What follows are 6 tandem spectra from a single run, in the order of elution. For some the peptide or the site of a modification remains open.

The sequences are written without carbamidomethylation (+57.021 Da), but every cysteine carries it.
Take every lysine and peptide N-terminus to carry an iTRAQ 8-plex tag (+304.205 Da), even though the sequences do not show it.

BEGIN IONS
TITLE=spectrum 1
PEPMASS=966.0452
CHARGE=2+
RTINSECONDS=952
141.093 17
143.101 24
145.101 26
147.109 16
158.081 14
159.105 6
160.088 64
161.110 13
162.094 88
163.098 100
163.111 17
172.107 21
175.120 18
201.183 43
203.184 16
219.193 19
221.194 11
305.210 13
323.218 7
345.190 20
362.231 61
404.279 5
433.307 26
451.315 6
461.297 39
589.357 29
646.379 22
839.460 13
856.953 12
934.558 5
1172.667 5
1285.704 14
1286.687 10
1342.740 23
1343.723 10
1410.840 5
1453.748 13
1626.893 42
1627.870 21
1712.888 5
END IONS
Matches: {"GVQGP(ox)P(ox)GPAGKP(ox)GR": "likely, 65%", "none of these": "long shot, 35%"}
Fragment annotation: 362.231: b1; 461.297: b2; 589.357: b3; 433.307: a2; 1342.740: y11; 646.379: b4; 345.190: y3; 175.120: y1; 1285.704: y10; 1453.748: y12-NH3; 305.210: tag ion; 1172.667: y9

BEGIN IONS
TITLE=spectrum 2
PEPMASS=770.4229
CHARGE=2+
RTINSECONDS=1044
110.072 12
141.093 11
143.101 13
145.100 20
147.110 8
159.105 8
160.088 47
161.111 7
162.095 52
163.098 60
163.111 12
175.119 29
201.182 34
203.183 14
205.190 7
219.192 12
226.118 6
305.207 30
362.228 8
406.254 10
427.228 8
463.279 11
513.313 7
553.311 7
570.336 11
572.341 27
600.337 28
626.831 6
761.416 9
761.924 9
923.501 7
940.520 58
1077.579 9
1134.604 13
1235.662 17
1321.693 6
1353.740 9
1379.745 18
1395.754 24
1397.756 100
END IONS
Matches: {"TGHP(ox)GTVGPAGIR": "likely, 70%", "none of these": "long shot, 30%"}
Fragment annotation: 940.520: y10; 175.119: y1; 600.337: b3; 572.341: a3; 1134.604: y12; 110.072: imm. H; 570.336: y6; 463.279: b2; 406.254: b1; 761.924: p-NH3++; 1077.579: y11; 761.416: p-H2O++; 427.228: b6-H2O++; 553.311: y6-NH3; 923.501: y10-NH3; 513.313: y5; 226.118: internal GPA; 626.831: b11++

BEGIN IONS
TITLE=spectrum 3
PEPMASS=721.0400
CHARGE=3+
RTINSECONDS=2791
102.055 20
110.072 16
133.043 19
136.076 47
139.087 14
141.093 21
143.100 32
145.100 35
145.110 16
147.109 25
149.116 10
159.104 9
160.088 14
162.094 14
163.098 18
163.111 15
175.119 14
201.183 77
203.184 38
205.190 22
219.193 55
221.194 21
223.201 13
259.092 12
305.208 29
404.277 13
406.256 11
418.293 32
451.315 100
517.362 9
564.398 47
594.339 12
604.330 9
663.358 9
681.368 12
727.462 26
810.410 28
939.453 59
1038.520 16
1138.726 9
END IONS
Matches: {"TSTSEEVCSFYLK as its M+2 isotope": "near certain, 99%"}
Modified residues: only the fixed ones; Explained intensity: 44%; Bonds covered: 9 of 12; Order not shown by the fragments: S2-T3, C8-F10
Fragment annotation: 451.315: y1; 939.453: b6; 564.398: y2; 136.076: imm. Y; 305.208: tag ion; 810.410: b5; 727.462: y3; 102.055: imm. E; 133.043: imm. C(cam); 1038.520: b7; 681.368: b4; 594.339: b3; 406.256: b1; 663.358: b4-H2O

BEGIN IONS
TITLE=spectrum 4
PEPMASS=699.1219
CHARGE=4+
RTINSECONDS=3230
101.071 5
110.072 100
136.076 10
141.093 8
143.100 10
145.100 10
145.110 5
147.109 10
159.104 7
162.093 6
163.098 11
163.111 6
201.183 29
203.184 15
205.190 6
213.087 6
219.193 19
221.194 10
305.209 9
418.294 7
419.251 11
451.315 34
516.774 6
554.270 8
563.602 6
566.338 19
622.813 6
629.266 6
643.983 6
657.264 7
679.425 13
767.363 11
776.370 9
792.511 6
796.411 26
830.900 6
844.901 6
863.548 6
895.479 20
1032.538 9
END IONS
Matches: {"NFTEVHPDYGSHIQALLDK as its M+1 isotope": "very likely, 85%", "NFTEVHPDYGSHIQ(deam)ALLDK": "long shot, 15%"}
Deamidation and a 13C precursor both add about 1 Da.
Modified residues: only the fixed ones; Explained intensity: 65%; Bonds covered: 12 of 18; Order not shown by the fragments: F2-E4, P7-D8, Y9-S11, I13-Q14
Fragment annotation, taking the likeliest candidate: 110.072: imm. H; 451.315: y1; 796.411: b4; 895.479: b5; 566.338: y2; 679.425: y3; 419.251: b1; 767.363: b11-H2O++; 136.076: imm. Y; 1032.538: b6; 776.370: b11++; 305.209: tag ion; 657.264: internal PDYGSH; 516.774: b6++; 844.901: b12++; 563.602: b12+++; 792.511: y4; 863.548: y5; 643.983: b14+++; 622.813: b8++; 213.087: internal PD; 101.071: imm. Q

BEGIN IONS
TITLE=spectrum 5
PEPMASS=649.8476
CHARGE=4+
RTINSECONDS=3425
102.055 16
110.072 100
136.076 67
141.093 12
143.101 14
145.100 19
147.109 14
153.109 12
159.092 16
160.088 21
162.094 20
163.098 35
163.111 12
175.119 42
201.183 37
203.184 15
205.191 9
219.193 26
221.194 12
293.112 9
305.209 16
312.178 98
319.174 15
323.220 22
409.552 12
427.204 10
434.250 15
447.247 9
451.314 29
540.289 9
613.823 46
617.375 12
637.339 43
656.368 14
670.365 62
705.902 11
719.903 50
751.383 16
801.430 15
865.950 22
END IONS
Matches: {"EGAIHREELVYELNPLDHR as its M+2 isotope": "near certain, 99%"}
Modified residues: only the fixed ones; Explained intensity: 65%; Bonds covered: 12 of 18; Order not shown by the fragments: G2-E8
Fragment annotation: 110.072: imm. H; 312.178: y2; 136.076: imm. Y; 670.365: b9++; 719.903: b10++; 613.823: b8++; 637.339: y5; 175.119: y1; 865.950: b12++; 751.383: y6; 102.055: imm. E; 305.209: tag ion; 434.250: b1; 319.174: y5++; 801.430: b11++; 409.552: b8+++; 427.204: y3; 540.289: y4; 447.247: b9+++; 293.112: internal YE

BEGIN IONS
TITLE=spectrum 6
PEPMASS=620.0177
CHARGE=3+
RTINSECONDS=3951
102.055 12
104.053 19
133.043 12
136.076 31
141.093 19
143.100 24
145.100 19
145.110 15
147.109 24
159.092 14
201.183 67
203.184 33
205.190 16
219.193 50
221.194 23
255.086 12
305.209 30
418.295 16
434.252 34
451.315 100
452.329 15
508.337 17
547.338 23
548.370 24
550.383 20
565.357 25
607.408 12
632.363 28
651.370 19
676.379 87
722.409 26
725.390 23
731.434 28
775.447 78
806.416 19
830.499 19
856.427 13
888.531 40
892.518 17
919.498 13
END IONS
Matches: {"ELEVLLMCNK as its M+1 isotope": "near certain, 99%"}
Modified residues: only the fixed ones; Explained intensity: 45%; Bonds covered: 9 of 9; Order not shown by the fragments: none
Fragment annotation: 451.315: y1; 676.379: b3; 775.447: b4; 888.531: b5; 434.252: b1; 305.209: tag ion; 565.357: y2; 547.338: b2; 725.390: y3; 104.053: imm. M; 856.427: y4; 102.055: imm. E; 133.043: imm. C(cam)

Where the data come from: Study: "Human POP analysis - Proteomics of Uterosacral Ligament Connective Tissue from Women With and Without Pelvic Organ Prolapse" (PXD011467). The sample material stems from Homo sapiens. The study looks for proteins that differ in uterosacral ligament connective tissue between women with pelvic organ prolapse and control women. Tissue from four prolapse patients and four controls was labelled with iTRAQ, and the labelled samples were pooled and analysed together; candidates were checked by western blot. The sample: material: uterosacral ligament connective tissue. The protease here was trypsin. The measurements were made on Q Exactive.